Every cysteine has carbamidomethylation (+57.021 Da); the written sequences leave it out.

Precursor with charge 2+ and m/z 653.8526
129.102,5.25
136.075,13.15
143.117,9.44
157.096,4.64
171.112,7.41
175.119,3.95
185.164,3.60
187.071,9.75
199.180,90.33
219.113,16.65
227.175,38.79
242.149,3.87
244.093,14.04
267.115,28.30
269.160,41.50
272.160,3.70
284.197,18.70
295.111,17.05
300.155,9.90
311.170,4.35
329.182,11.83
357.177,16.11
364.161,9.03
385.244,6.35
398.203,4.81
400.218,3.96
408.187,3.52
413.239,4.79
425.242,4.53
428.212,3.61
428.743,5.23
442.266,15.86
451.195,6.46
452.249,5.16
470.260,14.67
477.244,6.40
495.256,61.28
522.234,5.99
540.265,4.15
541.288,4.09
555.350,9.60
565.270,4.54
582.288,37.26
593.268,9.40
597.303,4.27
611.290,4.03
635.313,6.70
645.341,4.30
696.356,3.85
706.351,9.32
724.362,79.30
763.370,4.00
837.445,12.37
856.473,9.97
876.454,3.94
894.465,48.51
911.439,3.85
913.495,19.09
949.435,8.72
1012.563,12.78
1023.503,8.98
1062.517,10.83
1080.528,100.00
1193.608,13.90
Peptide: ILGEGIAASPEHI (very high)
Mods: none | Bond coverage: 10 of 12 | From protein: Peroxisomal bifunctional enzyme (EHHADH, Q08426) | Position in protein: 634-646 | Species: Homo sapiens | Measured neutral mass: 1305.691 Da | Peptide ends: one end was not made by the enzyme
Assigned peaks:
  269.16 y2
  398.20 y3
  495.26 y4
  582.29 y5
  724.36 y7
  837.45 y8
  894.47 y9
  1023.50 y10
  1080.53 y11
  1193.61 y12
  227.18 b2
  284.20 b3
  413.24 b4
  470.26 b5
  477.24 y4-18
  635.31 y6-18
  706.35 y7-18
  876.45 y9-18
  1062.52 y11-18
  452.25 b5-18
  199.18 a2
  385.24 a4
  442.27 a5
  645.34 precursor-17^2
  143.12 internal LG-28
  171.11 internal LG
  187.07 internal GE
  242.15 internal GIA
  244.09 internal GEG
  300.16 internal LGE
  357.18 internal LGEG
  364.16 internal PEH
  451.20 internal SPEH

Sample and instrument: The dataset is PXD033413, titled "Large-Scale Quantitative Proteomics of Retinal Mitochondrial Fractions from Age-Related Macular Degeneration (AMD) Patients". organism=Homo sapiens. Sample conditions: material: retinal pigment epithelium, organelle-enriched fraction; clinical group: early AMD (Minnesota Grading System stage 2). Digest: trypsin. Spectrometer: Orbitrap Fusion Lumos.